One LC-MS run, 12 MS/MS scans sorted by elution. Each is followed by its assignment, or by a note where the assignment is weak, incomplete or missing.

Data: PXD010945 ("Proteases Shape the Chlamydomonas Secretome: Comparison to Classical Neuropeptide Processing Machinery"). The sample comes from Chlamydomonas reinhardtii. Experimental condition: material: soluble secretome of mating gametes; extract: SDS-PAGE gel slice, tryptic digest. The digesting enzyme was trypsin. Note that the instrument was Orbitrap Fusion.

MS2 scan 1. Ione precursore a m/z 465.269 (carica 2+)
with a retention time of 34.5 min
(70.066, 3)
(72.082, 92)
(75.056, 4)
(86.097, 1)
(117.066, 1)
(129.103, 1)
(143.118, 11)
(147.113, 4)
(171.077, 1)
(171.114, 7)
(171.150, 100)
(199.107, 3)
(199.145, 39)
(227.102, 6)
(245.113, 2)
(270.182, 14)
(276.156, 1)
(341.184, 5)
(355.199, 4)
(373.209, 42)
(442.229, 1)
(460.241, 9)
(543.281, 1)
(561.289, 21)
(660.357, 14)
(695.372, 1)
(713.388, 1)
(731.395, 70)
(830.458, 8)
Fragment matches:
- 147.113: y1
- 276.156: y2
- 373.209: y3
- 460.241: y4
- 561.289: y5
- 660.357: y6
- 731.395: y7
- 830.458: y8
- 199.145: b2
- 270.182: b3
- 129.103: y1-H2O
- 355.199: y3-H2O
- 442.229: y4-H2O
- 543.281: y5-H2O
- 713.388: y7-H2O
- 171.150: a2
- 143.118: internal VA-CO
- 171.114: internal VA
- 199.107: internal PE-CO
- 227.102: internal PE
- 70.066: Imm-P
- 72.082: Imm-V
Likeliest peptide: VVAVTSPEK
Certainty: very high
Other possibilities: none
Modified residues: none; Intensity explained: 97%; Cleavages seen: 8 of 8; Taxon: Chlamydomonas reinhardtii; Residues whose order the peaks leave open: none

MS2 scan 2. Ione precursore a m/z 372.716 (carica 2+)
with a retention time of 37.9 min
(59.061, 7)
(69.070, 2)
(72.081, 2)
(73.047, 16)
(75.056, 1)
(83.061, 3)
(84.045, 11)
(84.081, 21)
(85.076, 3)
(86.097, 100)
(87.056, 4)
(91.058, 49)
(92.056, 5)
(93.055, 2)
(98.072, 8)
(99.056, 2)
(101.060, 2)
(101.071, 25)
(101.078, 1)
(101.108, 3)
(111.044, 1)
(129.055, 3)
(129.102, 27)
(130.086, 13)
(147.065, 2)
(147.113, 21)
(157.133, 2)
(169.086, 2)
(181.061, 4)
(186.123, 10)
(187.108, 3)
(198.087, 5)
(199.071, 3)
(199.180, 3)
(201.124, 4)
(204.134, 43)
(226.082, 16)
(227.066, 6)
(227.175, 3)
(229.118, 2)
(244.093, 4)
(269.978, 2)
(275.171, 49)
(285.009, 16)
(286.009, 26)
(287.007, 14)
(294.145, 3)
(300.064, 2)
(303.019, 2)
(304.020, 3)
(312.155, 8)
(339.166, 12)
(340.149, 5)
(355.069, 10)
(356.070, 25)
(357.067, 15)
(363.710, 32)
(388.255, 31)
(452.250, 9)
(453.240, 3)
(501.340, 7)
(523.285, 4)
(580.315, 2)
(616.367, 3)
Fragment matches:
- 147.113: y1
- 204.134: y2
- 275.171: y3
- 388.255: y4
- 501.340: y5
- 616.367: y6
- 244.093: b2
- 129.102: y1-H2O
- 130.086: y1-NH3
- 186.123: y2-H2O
- 187.108: y2-NH3
- 226.082: b2-H2O
- 227.066: b2-NH3
- 339.166: b3-H2O
- 340.149: b3-NH3
- 452.250: b4-H2O
- 523.285: b5-H2O
- 101.071: a1
- 363.710: precursor-H2O^2
- 199.180: internal IL-CO
- 201.124: internal DI-CO
- 227.175: internal IL
- 229.118: internal DI
- 84.045: Imm-Q-NH3
- 84.081: Imm-K-NH3
- 86.097: Imm-L/I
- 101.108: Imm-K
Likeliest peptide: QDILAGK
Certainty: moderate
Other possibilities: QDLIAGK, very low

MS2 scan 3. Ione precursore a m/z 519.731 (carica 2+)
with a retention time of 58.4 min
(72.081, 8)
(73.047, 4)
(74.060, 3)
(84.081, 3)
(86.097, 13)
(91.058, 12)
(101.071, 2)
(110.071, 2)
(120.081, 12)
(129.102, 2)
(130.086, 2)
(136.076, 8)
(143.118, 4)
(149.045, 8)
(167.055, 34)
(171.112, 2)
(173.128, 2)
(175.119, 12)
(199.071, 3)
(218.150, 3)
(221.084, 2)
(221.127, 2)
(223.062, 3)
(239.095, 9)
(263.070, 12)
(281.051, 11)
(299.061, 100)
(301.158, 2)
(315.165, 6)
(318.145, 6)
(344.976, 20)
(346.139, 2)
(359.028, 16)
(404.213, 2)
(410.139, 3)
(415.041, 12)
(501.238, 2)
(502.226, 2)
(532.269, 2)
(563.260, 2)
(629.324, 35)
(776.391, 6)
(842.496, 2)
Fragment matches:
- 175.119: y1
- 532.269: y4
- 629.324: y5
- 315.165: y5^2
- 776.391: y6
- 263.070: b2
- 410.139: b3
- 199.071: b2-CH4SO
- 346.139: b3-CH4SO
- 72.081: Imm-V
- 120.081: Imm-F
Likeliest peptide: M[Oxidation]DFPEVER
Certainty: very high
Other possibilities: none
Modified residues: oxidation on M1; Intensity explained: 25%; Cleavages seen: 4 of 7; Taxon: Chlamydomonas reinhardtii; Residues whose order the peaks leave open: M1-D2, E5-E7

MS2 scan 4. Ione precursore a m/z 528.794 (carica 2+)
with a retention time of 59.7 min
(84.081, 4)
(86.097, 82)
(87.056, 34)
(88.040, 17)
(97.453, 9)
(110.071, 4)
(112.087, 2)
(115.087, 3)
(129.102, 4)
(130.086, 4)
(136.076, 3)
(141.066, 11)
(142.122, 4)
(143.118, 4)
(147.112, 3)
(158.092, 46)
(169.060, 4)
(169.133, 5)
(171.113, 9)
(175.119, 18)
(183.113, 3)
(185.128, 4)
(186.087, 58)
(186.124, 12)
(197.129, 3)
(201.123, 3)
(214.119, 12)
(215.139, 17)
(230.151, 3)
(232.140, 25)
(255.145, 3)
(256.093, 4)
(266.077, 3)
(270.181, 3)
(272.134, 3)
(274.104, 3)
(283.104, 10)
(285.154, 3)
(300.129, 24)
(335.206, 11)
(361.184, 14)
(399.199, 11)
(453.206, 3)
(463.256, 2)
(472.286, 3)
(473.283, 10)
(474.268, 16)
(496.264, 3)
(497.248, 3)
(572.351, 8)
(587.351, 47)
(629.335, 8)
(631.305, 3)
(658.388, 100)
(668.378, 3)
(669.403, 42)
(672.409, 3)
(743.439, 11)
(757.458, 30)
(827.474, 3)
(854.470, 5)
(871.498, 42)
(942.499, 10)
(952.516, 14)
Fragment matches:
- 175.119: y1
- 232.140: y2
- 361.184: y3
- 474.268: y4
- 587.351: y5
- 658.388: y6
- 757.458: y7
- 871.498: y8
- 186.087: b2
- 300.129: b3
- 399.199: b4
- 854.470: y8-NH3
- 463.256: y9-NH3^2
- 169.060: b2-NH3
- 283.104: b3-NH3
- 453.206: b5-NH3
- 87.056: a1
- 158.092: a2
- 272.134: a3
- 143.118: internal VA-CO
- 171.113: internal VA
- 185.128: internal AL
- 186.124: internal NV-CO
- 214.119: internal NV
- 285.154: internal ANV
- 86.097: Imm-L/I
- 112.087: Imm-R-NH3
Likeliest peptide: NANVALIEGR
Certainty: very high
Other possibilities: none
Modified residues: none; Intensity explained: 71%; Cleavages seen: 8 of 9; Taxon: Chlamydomonas reinhardtii; Residues whose order the peaks leave open: N1-A2

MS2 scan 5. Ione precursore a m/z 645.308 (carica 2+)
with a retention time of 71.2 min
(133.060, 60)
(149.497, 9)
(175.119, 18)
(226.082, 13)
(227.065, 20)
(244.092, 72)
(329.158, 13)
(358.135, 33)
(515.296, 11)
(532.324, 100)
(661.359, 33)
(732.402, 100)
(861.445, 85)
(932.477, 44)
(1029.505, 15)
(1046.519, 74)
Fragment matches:
- 175.119: y1
- 532.324: y4
- 661.359: y5
- 732.402: y6
- 861.445: y7
- 932.477: y8
- 1046.519: y9
- 244.092: b2
- 358.135: b3
- 515.296: y4-NH3
- 1029.505: y9-NH3
- 226.082: b2-H2O
- 227.065: b2-NH3
Likeliest peptide: DQNAEAEPLFR
Certainty: very high
Other possibilities: none
Modified residues: none; Intensity explained: 88%; Cleavages seen: 7 of 10; Taxon: Chlamydomonas reinhardtii; Residues whose order the peaks leave open: D1-Q2, P8-F10

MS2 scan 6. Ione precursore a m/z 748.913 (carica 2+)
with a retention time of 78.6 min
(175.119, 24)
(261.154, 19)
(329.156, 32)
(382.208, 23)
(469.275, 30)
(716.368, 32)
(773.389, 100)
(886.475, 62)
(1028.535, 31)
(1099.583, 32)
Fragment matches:
- 261.154: y3
- 716.368: y10
- 773.389: y11
- 886.475: y12
- 1028.535: y14
- 1099.583: y15
- 469.275: b6
Likeliest peptide: AAAALAAALGGGGAAAAGGK
Certainty: high
Other possibilities: none
Modified residues: none; Intensity explained: 80%; Cleavages seen: 6 of 19; Taxon: Chlamydomonas reinhardtii; Residues whose order the peaks leave open: A1-L5, G11-A17, G18-K20

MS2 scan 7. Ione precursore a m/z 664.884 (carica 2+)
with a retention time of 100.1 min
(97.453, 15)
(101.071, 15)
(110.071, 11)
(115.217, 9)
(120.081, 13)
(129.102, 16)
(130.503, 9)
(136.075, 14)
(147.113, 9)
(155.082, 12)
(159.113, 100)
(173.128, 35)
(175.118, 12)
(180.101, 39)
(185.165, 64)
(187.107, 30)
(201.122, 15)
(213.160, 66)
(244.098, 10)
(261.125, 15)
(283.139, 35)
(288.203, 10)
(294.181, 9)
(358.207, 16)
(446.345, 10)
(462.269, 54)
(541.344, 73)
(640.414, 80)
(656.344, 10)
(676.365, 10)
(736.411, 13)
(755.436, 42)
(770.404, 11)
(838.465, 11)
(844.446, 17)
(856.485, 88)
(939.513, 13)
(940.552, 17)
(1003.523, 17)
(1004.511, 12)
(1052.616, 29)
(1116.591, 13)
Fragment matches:
- 175.118: y1
- 288.203: y2
- 541.344: y5
- 640.414: y6
- 755.436: y7
- 856.485: y8
- 1003.523: y9
- 1116.591: y10
- 213.160: b2
- 838.465: y8-H2O
- 770.404: b7-H2O
- 185.165: a2
- 155.082: internal PG
- 261.125: internal LM[Oxidation]
Likeliest peptide: LVLM[Oxidation]TDVPGVLR
Certainty: very high
Other possibilities: none
Modified residues: oxidation on M4; Intensity explained: 47%; Cleavages seen: 8 of 11; Taxon: Chlamydomonas reinhardtii; Residues whose order the peaks leave open: L1-V2, P8-V10

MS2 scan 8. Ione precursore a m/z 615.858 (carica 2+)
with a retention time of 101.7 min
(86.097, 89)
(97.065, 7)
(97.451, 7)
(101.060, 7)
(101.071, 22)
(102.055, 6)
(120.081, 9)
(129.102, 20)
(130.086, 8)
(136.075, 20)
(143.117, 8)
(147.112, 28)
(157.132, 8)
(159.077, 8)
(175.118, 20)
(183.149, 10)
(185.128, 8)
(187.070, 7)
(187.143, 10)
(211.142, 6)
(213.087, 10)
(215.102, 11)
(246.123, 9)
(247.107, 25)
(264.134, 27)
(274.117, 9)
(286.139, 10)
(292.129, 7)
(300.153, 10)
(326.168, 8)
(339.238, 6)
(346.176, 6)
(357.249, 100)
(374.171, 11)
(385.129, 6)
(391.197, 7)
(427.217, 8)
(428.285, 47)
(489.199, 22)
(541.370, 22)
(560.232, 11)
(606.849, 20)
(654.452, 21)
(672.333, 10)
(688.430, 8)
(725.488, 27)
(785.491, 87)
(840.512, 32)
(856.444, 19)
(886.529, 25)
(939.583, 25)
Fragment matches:
- 147.112: y1
- 357.249: y3
- 428.285: y4
- 541.370: y5
- 654.452: y6
- 725.488: y7
- 840.512: y8
- 939.583: y9
- 292.129: b2
- 391.197: b3
- 129.102: y1-H2O
- 130.086: y1-NH3
- 339.238: y3-H2O
- 274.117: b2-H2O
- 374.171: b3-NH3
- 489.199: b4-NH3
- 560.232: b5-NH3
- 672.333: b6-H2O
- 101.071: a1
- 264.134: a2
- 606.849: precursor-H2O^2
- 157.132: internal AL-CO
- 159.077: internal DA-CO
- 183.149: internal PL-CO
- 185.128: internal AL
- 187.070: internal DA
- 211.142: internal PL
- 215.102: internal VD
- 286.139: internal VDA
- 300.153: internal DAL
- 86.097: Imm-L/I
- 136.075: Imm-Y
Likeliest peptide: QYVDALIAPLK
Certainty: very high
Other possibilities: none
Modified residues: none; Intensity explained: 70%; Cleavages seen: 8 of 10; Taxon: Chlamydomonas reinhardtii; Residues whose order the peaks leave open: Q1-Y2, P9-L10

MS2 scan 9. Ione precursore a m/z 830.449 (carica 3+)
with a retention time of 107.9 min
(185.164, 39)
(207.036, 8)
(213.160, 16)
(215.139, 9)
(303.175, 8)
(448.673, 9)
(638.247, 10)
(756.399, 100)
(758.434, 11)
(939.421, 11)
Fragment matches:
- 303.175: y3
- 756.399: y8
- 213.160: b2
- 939.421: b9
- 185.164: a2
Likeliest peptide: IVSDGTDNHLVLLDLKPAGIDGAR
Certainty: low
Other possibilities: none

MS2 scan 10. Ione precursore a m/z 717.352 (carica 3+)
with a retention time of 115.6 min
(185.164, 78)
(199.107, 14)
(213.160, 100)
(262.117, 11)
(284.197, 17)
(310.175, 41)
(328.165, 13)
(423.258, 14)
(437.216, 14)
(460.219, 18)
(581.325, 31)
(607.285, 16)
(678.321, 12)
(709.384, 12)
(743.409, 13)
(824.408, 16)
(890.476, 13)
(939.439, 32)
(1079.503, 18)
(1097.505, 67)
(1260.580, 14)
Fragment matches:
- 310.175: y2
- 423.258: y3
- 581.325: y5
- 709.384: y6
- 824.408: y7
- 939.439: y8
- 1097.505: y10
- 1260.580: y11
- 213.160: b2
- 284.197: b3
- 743.409: b7
- 890.476: b8
- 1079.503: y10-H2O
- 185.164: a2
- 199.107: internal PT
- 262.117: internal FN
- 460.219: internal PTFN
- 607.285: internal PTFNF
Likeliest peptide: VLAPTFNFYGTDDQSAIYK
Certainty: very high
Other possibilities: none
Modified residues: none; Intensity explained: 93%; Cleavages seen: 11 of 18; Taxon: Chlamydomonas reinhardtii; Residues whose order the peaks leave open: V1-L2, P4-N7, G10-T11, S15-A16, Y18-K19

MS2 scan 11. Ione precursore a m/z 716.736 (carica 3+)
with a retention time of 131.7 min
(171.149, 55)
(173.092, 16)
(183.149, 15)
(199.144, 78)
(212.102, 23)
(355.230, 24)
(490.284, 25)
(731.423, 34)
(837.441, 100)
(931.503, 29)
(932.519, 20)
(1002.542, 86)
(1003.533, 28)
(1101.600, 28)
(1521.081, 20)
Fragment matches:
- 490.284: y4
- 731.423: y7
- 931.503: y9
- 1002.542: y10
- 1101.600: y11
- 199.144: b2
- 355.230: b4
- 837.441: b9
- 171.149: a2
- 173.092: internal AT
- 212.102: internal PN
Likeliest peptide: VVVGVGDPNPLVAAEGIATLEK
Certainty: high
Other possibilities: none
Modified residues: none; Intensity explained: 86%; Cleavages seen: 8 of 21; Taxon: Chlamydomonas reinhardtii; Residues whose order the peaks leave open: V3-G4, V5-N9, P10-L11, A14-E15, G16-A18, T19-K22

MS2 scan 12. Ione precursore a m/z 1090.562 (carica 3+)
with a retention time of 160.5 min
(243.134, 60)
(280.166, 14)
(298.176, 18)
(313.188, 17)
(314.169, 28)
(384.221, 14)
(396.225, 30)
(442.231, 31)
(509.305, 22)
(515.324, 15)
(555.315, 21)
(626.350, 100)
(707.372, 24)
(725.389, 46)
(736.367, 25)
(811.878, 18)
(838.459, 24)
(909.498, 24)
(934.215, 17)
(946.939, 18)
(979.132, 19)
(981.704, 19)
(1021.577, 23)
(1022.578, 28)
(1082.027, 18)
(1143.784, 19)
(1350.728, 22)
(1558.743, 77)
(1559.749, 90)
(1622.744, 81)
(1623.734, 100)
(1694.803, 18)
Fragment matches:
- 736.367: y6
- 1622.744: y14
- 811.878: y14^2
- 243.134: b2
- 314.169: b3
- 442.231: b4
- 555.315: b5
- 626.350: b6
- 1021.577: b10
- 1350.728: b13
- 280.166: internal PVT-H2O
- 298.176: internal PVT
- 313.188: internal AQL
- 384.221: internal AQLA
- 396.225: internal PANL
- 509.305: internal PANLL
- 1022.578: b10 13C
- 1623.734: y14 13C
Likeliest peptide: LEAQLAPANLLSEILAPVTADM[Oxidation]QQM[Oxidation]NTNLK
Certainty: high
Other possibilities: none
Modified residues: oxidation on M22 and oxidation on M25; Intensity explained: 60%; Cleavages seen: 9 of 29; Taxon: Chlamydomonas reinhardtii; Residues whose order the peaks leave open: L1-E2, P7-L10, L11-E13, I14-A16, P17-Q24, M25-K30